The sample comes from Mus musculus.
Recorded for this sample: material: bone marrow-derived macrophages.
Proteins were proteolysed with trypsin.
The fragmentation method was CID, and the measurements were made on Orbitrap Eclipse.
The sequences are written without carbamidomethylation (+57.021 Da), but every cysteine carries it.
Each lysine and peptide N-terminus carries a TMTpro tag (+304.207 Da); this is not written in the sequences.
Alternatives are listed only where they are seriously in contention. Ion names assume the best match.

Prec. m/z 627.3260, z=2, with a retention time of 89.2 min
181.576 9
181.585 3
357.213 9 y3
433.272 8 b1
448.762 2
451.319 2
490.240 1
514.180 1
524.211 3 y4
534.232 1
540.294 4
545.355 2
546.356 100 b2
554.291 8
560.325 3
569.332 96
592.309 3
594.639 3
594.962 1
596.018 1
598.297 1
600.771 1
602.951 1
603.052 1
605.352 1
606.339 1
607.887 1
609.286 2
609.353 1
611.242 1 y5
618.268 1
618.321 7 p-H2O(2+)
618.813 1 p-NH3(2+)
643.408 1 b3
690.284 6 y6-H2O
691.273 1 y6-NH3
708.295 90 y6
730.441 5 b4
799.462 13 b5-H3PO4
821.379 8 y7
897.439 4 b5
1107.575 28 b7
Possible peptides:
1. QIPSS[Phospho]PLQ (0.99)
Bond coverage: 6 of 7
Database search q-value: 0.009
Observed mass: 1252.637 Da
Residues the ladder does not order: P6-L7